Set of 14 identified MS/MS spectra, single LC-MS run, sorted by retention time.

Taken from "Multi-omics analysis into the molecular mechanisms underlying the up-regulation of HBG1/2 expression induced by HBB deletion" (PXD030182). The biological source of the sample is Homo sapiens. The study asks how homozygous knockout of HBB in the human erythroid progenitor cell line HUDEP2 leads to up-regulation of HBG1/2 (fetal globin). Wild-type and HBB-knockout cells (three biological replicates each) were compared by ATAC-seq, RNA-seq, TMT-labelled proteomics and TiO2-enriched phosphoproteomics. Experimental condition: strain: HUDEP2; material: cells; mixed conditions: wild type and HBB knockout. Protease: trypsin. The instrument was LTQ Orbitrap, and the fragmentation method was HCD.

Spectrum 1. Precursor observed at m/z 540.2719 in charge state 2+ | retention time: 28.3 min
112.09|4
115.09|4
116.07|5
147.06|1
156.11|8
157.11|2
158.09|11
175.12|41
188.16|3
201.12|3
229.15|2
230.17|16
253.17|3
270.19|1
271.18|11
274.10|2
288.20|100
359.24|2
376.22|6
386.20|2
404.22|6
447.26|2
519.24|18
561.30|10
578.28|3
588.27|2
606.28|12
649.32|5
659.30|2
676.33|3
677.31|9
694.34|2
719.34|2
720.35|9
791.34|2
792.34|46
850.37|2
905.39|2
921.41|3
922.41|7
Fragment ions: {"175.12": "y1 +R", "288.20": "y2 +L", "561.30": "y5 +SAD", "676.33": "y6 +D", "404.22": "b1 +[+229.1629]-C[+71.0371]", "519.24": "b2 +D", "606.28": "b3 +S", "677.31": "b4 +A", "792.34": "b5 +D", "157.11": "y1-H2O", "158.09": "y1-NH3", "270.19": "y2-H2O", "271.18": "y2-NH3", "386.20": "y3-NH3", "588.27": "b3-H2O", "659.30": "b4-H2O", "376.22": "a1", "578.28": "a3", "649.32": "a4", "274.10": "internal DSA", "112.09": "imm R-NH3", "230.17": "cleaved tag"}
Peptide call: [+229.1629]-C[+71.0371]DSADLR [0.90]

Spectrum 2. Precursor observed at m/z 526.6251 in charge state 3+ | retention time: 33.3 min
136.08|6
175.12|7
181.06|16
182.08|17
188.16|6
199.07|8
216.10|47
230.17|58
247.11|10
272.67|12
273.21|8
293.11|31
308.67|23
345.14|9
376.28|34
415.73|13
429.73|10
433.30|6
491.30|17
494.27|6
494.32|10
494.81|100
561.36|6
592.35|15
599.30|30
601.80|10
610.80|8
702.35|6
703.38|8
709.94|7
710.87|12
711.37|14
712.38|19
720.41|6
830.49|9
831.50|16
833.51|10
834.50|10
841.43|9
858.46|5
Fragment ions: {"376.28": "y1 +K[TMT6plex]", "491.30": "y2 +D", "592.35": "y3 +T", "720.41": "y4 +Q", "308.67": "b3²⁺ +[TMT6plex]-DRD", "858.46": "b5 +LE", "429.73": "b5²⁺", "601.80": "b8²⁺ +QTD", "703.38": "y4-NH3", "599.30": "b3-NH3", "712.38": "b4-NH3", "841.43": "b5-NH3", "345.14": "internal QTD", "230.17": "cleaved tag"}
Peptide call: [TMT6plex]-DRDLEQTDK[TMT6plex] [0.99]
Molecular formula: C60[13C]8H114N16[15N]2O24

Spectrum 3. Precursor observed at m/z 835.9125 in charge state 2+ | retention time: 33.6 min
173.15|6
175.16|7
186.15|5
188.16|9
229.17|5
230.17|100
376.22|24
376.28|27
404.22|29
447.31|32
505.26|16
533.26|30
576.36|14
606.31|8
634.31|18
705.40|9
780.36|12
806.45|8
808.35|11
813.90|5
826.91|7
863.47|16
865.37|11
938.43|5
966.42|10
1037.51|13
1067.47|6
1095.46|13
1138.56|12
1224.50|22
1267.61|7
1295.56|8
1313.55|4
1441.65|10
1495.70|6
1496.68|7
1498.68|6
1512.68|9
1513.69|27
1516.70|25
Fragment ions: {"376.28": "y1 +K[+229.1629]", "447.31": "y2 +A", "576.36": "y3 +E", "705.40": "y4 +E", "806.45": "y5 +T", "863.47": "y6 +G", "1037.51": "y7 +C[+71.0371]", "1138.56": "y8 +T", "1267.61": "y9 +E", "404.22": "b1 +[+229.1629]-C[+71.0371]", "533.26": "b2 +E", "634.31": "b3 +T", "808.35": "b4 +C[+71.0371]", "865.37": "b5 +G", "966.42": "b6 +T", "1095.46": "b7 +E", "1224.50": "b8 +E", "1295.56": "b9 +A", "376.22": "a1", "505.26": "a2", "606.31": "a3", "780.36": "a4", "938.43": "a6", "1067.47": "a7", "826.91": "parent-H2O²⁺", "230.17": "cleaved tag"}
Peptide call: [+229.1629]-C[+71.0371]ETC[+71.0371]GTEEAK[+229.1629] [0.90]

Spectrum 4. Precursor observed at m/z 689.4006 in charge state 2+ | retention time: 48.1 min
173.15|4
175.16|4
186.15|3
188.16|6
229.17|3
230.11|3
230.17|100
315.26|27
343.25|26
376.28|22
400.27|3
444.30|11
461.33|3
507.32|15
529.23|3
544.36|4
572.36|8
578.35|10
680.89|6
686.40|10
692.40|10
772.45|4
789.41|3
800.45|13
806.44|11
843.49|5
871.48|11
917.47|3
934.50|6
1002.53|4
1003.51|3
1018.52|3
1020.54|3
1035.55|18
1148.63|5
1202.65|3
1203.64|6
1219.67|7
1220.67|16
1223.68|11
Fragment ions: {"376.28": "y1 +K[TMT6plex]", "507.32": "y2 +M", "578.35": "y3 +A", "692.40": "y4 +N", "806.44": "y5 +N", "934.50": "y6 +Q", "1035.55": "y7 +T", "343.25": "b1 +[TMT6plex]-I", "444.30": "b2 +T", "572.36": "b3 +Q", "686.40": "b4 +N", "800.45": "b5 +N", "871.48": "b6 +A", "1002.53": "b7 +M", "789.41": "y5-NH3", "917.47": "y6-NH3", "1018.52": "y7-NH3", "315.26": "a1", "544.36": "a3", "772.45": "a5", "843.49": "a6", "680.89": "parent-NH3²⁺", "230.11": "internal TQ", "230.17": "cleaved tag"}
Peptide call: [TMT6plex]-ITQNNAMK[TMT6plex] [0.99]
Molecular formula: C53[13C]8H106N14[15N]2O17S

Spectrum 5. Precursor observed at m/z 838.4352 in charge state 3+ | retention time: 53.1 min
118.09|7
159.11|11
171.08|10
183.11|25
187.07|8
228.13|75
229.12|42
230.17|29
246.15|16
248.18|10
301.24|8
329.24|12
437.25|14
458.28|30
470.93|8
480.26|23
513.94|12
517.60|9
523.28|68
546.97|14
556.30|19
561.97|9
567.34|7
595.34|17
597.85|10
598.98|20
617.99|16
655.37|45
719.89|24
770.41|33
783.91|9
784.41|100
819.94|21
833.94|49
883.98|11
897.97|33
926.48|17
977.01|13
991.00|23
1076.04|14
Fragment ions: {"118.09": "y1 +V", "246.15": "y2 +Q", "329.24": "b1 +[TMT6plex]-V", "458.28": "b2 +E", "595.34": "b3 +H", "597.85": "b6²⁺ +QNK[TMT6plex]", "655.37": "b7²⁺ +D", "719.89": "b8²⁺ +E", "784.41": "b9²⁺ +E", "833.94": "b10²⁺ +V", "897.97": "b11²⁺ +Q", "926.48": "b12²⁺ +G", "991.00": "b13²⁺ +E", "228.13": "y2-H2O", "229.12": "y2-NH3", "1076.04": "b15-H2O²⁺", "301.24": "a1", "567.34": "a3", "187.07": "internal GE", "230.17": "cleaved tag"}
Peptide call: [TMT6plex]-VEHQNK[TMT6plex]DEEVQGETSVQV [0.99]
Molecular formula: C100[13C]8H175N27[15N]2O39

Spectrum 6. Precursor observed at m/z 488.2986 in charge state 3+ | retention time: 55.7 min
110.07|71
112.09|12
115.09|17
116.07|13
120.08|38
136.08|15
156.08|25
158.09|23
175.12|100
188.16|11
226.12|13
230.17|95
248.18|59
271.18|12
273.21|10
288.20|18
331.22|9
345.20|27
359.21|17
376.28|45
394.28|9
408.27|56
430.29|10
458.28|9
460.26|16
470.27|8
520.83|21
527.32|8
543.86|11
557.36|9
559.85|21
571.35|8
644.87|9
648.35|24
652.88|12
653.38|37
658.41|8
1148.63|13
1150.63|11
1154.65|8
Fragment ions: {"175.12": "y1 +R", "648.35": "y5", "559.85": "y7²⁺ +LK[TMT6plex]", "345.20": "b1 +[TMT6plex]-D", "458.28": "b2 +L", "408.27": "b3²⁺ +K[TMT6plex]", "520.83": "b5²⁺ +PQ", "571.35": "b6²⁺ +T", "158.09": "y1-NH3", "430.29": "a2", "112.09": "imm R-NH3", "120.08": "imm F", "230.17": "cleaved tag"}
Peptide call: [TMT6plex]-DLK[TMT6plex]PQTFR [0.99]
Molecular formula: C61[13C]8H113N15[15N]2O17

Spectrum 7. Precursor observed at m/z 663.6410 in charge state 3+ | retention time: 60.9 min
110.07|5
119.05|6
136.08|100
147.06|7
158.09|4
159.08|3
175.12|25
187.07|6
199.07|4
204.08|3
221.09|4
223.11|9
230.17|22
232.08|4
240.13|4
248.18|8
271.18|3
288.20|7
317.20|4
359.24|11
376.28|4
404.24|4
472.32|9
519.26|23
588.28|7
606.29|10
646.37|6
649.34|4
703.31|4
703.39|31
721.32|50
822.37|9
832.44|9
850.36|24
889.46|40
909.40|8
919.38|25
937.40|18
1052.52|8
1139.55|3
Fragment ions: {"175.12": "y1 +R", "288.20": "y2 +L", "359.24": "y3 +A", "472.32": "y4 +I", "646.37": "y5 +C[+71.0371]", "703.39": "y6 +G", "832.44": "y7 +E", "889.46": "y8 +G", "1052.52": "y9 +Y", "1139.55": "y10 +S", "317.20": "b1 +[+229.1629]-S", "404.24": "b2 +S", "519.26": "b3 +D", "606.29": "b4 +S", "721.32": "b5 +D", "850.36": "b6 +E", "937.40": "b7 +S", "158.09": "y1-NH3", "271.18": "y2-NH3", "588.28": "b4-H2O", "703.31": "b5-H2O", "919.38": "b7-H2O", "822.37": "a6", "909.40": "a7", "159.08": "internal GE-CO", "187.07": "internal GE", "204.08": "internal GC[+71.0371]-CO", "221.09": "internal YG", "232.08": "internal GC[+71.0371]", "136.08": "imm Y", "230.17": "cleaved tag"}
Peptide call: [+229.1629]-SSDSDESYGEGC[+71.0371]IALR [0.90]

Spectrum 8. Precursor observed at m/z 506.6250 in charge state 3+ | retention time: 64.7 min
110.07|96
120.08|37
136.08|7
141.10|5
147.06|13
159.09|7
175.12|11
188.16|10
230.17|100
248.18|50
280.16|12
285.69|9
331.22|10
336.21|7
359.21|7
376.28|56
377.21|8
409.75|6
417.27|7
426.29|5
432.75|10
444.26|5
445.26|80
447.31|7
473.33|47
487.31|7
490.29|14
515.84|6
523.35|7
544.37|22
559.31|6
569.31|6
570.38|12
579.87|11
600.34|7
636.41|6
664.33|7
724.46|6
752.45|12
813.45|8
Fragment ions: {"376.28": "y1 +K[+229.1629]", "473.33": "y2 +P", "570.38": "y3 +P", "285.69": "y3²⁺", "377.21": "b1 +[+229.1629]-M[+15.9949]", "490.29": "b2 +L", "664.33": "b3 +C[+71.0371]", "426.29": "b2-CH4SO", "600.34": "b3-CH4SO", "813.45": "b5-CH4SO", "230.17": "cleaved tag"}
Peptide call: [+229.1629]-M[+15.9949]LC[+71.0371]VNAPPK[+229.1629] [0.90]

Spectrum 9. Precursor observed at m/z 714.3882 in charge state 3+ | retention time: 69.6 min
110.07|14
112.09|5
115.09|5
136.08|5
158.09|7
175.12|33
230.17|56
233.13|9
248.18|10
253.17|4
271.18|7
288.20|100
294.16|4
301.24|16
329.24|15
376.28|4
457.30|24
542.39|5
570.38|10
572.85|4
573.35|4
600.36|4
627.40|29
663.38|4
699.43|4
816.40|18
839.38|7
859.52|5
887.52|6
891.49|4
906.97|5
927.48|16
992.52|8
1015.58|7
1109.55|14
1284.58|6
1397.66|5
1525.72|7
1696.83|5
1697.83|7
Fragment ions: {"175.12": "y1 +R", "288.20": "y2 +L", "816.40": "y7", "906.97": "y16²⁺", "329.24": "b1 +[+229.1629]-V", "457.30": "b2 +Q", "570.38": "b3 +L", "627.40": "b4 +G", "887.52": "b6 +PY", "1015.58": "b7 +Q", "663.38": "b10²⁺ +PGR", "927.48": "b15²⁺", "158.09": "y1-NH3", "271.18": "y2-NH3", "1109.55": "y10-NH3", "301.24": "a1", "542.39": "a3", "859.52": "a6", "112.09": "imm R-NH3", "136.08": "imm Y", "230.17": "cleaved tag"}
Peptide call: [+229.1629]-VQLGPYQPGRPAAC[+71.0371]DLR [0.90]

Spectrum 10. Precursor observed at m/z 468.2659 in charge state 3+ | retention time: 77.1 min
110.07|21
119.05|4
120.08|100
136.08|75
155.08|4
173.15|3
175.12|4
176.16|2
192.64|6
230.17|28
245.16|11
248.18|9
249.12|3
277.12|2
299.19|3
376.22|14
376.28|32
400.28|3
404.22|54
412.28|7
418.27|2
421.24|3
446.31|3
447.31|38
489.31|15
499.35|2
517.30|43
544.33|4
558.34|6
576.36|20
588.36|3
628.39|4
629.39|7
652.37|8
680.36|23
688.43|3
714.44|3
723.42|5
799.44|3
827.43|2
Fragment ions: {"376.28": "y1 +K[+229.1629]", "447.31": "y2 +A", "576.36": "y3 +E", "723.42": "y4 +F", "404.22": "b1 +[+229.1629]-C[+71.0371]", "517.30": "b2 +I", "680.36": "b3 +Y", "827.43": "b4 +F", "558.34": "y3-H2O", "376.22": "a1", "489.31": "a2", "652.37": "a3", "799.44": "a4", "249.12": "internal FE-CO", "277.12": "internal FE", "120.08": "imm F", "136.08": "imm Y", "230.17": "cleaved tag"}
Peptide call: [+229.1629]-C[+71.0371]IYFEAK[+229.1629] [0.90]

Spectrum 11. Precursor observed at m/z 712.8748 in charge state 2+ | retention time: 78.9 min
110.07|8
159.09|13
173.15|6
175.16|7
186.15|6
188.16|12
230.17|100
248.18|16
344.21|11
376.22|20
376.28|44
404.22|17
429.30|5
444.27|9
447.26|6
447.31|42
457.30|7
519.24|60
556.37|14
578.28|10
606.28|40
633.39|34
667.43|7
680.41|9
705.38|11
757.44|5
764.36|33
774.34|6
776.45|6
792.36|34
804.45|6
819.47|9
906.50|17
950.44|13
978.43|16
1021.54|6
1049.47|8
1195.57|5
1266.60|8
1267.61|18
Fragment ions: {"376.28": "y1 +K[+229.1629]", "447.31": "y2 +A", "633.39": "y3 +W", "819.47": "y4 +W", "906.50": "y5 +S", "1021.54": "y6 +D", "404.22": "b1 +[+229.1629]-C[+71.0371]", "519.24": "b2 +D", "606.28": "b3 +S", "792.36": "b4 +W", "978.43": "b5 +W", "1049.47": "b6 +A", "429.30": "y2-H2O", "774.34": "b4-H2O", "376.22": "a1", "578.28": "a3", "764.36": "a4", "950.44": "a5", "159.09": "imm W", "230.17": "cleaved tag"}
Peptide call: [+229.1629]-C[+71.0371]DSWWAK[+229.1629] [0.90]

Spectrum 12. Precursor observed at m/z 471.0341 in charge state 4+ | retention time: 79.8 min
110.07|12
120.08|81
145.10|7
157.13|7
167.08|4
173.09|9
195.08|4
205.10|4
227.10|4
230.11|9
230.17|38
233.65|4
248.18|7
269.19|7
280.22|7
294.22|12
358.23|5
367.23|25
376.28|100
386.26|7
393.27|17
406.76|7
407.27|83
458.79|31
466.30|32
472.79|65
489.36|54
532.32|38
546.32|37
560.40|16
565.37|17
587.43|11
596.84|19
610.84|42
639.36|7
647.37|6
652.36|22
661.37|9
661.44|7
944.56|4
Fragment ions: {"376.28": "y1 +K[TMT6plex]", "489.36": "y2 +I", "560.40": "y3 +A", "661.44": "y4 +T", "587.43": "b1 +[TMT6plex]-K[TMT6plex]", "294.22": "b1²⁺", "407.27": "b3²⁺ +PE", "944.56": "b4 +M", "472.79": "b4²⁺", "546.32": "b5²⁺ +F", "610.84": "b6²⁺ +E", "661.37": "b7²⁺ +T", "652.36": "b7-H2O²⁺", "145.10": "internal TA-CO", "173.09": "internal TA", "227.10": "internal PE", "120.08": "imm F", "230.17": "cleaved tag"}
Peptide call: [TMT6plex]-K[TMT6plex]PEMFETAIK[TMT6plex] [0.99]
Molecular formula: C78[13C]12H148N15[15N]3O22S

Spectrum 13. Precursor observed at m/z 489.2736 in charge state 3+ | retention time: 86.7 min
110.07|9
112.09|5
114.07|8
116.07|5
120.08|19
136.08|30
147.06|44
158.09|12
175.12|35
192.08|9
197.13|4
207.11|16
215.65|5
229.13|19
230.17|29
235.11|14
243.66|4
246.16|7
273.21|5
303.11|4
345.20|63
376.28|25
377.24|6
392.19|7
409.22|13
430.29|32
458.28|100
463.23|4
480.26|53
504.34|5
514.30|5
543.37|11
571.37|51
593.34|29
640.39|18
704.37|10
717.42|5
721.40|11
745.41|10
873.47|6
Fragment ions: {"175.12": "y1 +R", "246.16": "y2 +A", "409.22": "y3 +Y", "480.26": "y4 +A", "593.34": "y5 +I", "721.40": "y6 +Q", "345.20": "b1 +[+229.1629]-D", "458.28": "b2 +I", "571.37": "b3 +I", "745.41": "b4 +C[+71.0371]", "873.47": "b5 +Q", "158.09": "y1-NH3", "229.13": "y2-NH3", "392.19": "y3-NH3", "463.23": "y4-NH3", "704.37": "y6-NH3", "430.29": "a2", "543.37": "a3", "717.42": "a4", "207.11": "internal AY-CO", "235.11": "internal AY", "303.11": "internal C[+71.0371]Q", "112.09": "imm R-NH3", "136.08": "imm Y", "230.17": "cleaved tag"}
Peptide call: [+229.1629]-DIIC[+71.0371]QIAYAR [0.90]

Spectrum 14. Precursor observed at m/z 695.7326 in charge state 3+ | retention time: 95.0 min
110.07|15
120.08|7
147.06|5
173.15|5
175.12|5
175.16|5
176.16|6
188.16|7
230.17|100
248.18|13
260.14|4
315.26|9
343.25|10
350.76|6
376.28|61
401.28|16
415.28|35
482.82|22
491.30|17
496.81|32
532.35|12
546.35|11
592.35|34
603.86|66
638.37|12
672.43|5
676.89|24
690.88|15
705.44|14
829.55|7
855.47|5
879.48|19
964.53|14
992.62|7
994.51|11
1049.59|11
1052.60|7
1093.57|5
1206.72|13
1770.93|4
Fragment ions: {"376.28": "y1 +K[+229.1629]", "491.30": "y2 +D", "592.35": "y3 +T", "705.44": "y4 +L", "879.48": "y5 +C[+71.0371]", "994.51": "y6 +D", "1093.57": "y7 +V", "343.25": "b1 +[+229.1629]-L", "350.76": "b2²⁺ +K[+229.1629]", "829.55": "b3 +E", "415.28": "b3²⁺", "992.62": "b4 +Y", "496.81": "b4²⁺", "546.35": "b5²⁺ +V", "1206.72": "b6 +D", "603.86": "b6²⁺", "690.88": "b7²⁺ +C[+71.0371]", "855.47": "b10²⁺ +LTD", "315.26": "a1", "230.17": "cleaved tag"}
Peptide call: [+229.1629]-LK[+229.1629]EYVDC[+71.0371]LTDK[+229.1629] [0.90]